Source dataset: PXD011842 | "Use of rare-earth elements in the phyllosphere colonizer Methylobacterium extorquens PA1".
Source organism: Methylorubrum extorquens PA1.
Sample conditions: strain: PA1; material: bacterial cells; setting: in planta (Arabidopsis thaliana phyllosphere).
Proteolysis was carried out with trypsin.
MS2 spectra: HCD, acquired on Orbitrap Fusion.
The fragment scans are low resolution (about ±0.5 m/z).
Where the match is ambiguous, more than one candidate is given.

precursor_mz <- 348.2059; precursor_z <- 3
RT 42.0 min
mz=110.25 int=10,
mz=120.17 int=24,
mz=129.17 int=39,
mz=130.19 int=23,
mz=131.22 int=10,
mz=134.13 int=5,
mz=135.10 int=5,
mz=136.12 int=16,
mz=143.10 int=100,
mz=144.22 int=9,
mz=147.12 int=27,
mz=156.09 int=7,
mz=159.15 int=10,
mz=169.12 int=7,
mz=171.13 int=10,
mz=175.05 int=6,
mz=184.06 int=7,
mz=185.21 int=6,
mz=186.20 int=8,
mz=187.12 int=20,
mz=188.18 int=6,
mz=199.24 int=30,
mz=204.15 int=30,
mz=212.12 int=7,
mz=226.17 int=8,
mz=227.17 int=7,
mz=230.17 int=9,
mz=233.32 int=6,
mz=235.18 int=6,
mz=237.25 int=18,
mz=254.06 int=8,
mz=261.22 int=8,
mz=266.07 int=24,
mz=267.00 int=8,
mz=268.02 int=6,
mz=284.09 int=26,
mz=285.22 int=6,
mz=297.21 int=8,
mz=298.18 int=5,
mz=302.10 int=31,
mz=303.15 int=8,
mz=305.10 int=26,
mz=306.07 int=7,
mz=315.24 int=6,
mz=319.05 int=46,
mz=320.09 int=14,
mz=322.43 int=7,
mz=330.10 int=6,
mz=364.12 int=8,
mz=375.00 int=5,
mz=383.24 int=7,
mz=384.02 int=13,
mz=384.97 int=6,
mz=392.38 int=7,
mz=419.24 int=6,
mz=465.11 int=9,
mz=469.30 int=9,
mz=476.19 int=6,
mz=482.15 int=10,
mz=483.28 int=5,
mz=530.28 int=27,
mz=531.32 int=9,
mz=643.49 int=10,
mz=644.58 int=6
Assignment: GLAGTLFVHK
Reliability: fairly confident
Lower-ranked matches: -
Modifications: none
Chemical formula: C49H79N13O12
Precursor mass error: -1.2 ppm
Matched intensity: 32%
Bonds covered: 6 of 9
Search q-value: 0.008
Peak annotations:
mz=110.25 int=10 [?],
mz=120.17 int=24 [imm. F],
mz=129.17 int=39 [y1-H2O],
mz=130.19 int=23 [?],
mz=131.22 int=10 [?],
mz=134.13 int=5 [?],
mz=135.10 int=5 [?],
mz=136.12 int=16 [?],
mz=143.10 int=100 [a2],
mz=144.22 int=9 [?],
mz=147.12 int=27 [y1],
mz=156.09 int=7 [?],
mz=159.15 int=10 [?],
mz=169.12 int=7 [?],
mz=171.13 int=10 [b2],
mz=175.05 int=6 [?],
mz=184.06 int=7 [?],
mz=185.21 int=6 [?],
mz=186.20 int=8 [?],
mz=187.12 int=20 [?],
mz=188.18 int=6 [?],
mz=199.24 int=30 [?],
mz=204.15 int=30 [?],
mz=212.12 int=7 [?],
mz=226.17 int=8 [?],
mz=227.17 int=7 [?],
mz=230.17 int=9 [?],
mz=233.32 int=6 [?],
mz=235.18 int=6 [?],
mz=237.25 int=18 [?],
mz=254.06 int=8 [?],
mz=261.22 int=8 [?],
mz=266.07 int=24 [?],
mz=267.00 int=8 [?],
mz=268.02 int=6 [?],
mz=284.09 int=26 [y2],
mz=285.22 int=6 [?],
mz=297.21 int=8 [?],
mz=298.18 int=5 [?],
mz=302.10 int=31 [?],
mz=303.15 int=8 [?],
mz=305.10 int=26 [?],
mz=306.07 int=7 [?],
mz=315.24 int=6 [?],
mz=319.05 int=46 [?],
mz=320.09 int=14 [?],
mz=322.43 int=7 [?],
mz=330.10 int=6 [?],
mz=364.12 int=8 [?],
mz=375.00 int=5 [?],
mz=383.24 int=7 [y3],
mz=384.02 int=13 [?],
mz=384.97 int=6 [?],
mz=392.38 int=7 [?],
mz=419.24 int=6 [?],
mz=465.11 int=9 [?],
mz=469.30 int=9 [?],
mz=476.19 int=6 [?],
mz=482.15 int=10 [?],
mz=483.28 int=5 [?],
mz=530.28 int=27 [y4],
mz=531.32 int=9 [y4 iso1],
mz=643.49 int=10 [y5],
mz=644.58 int=6 [?]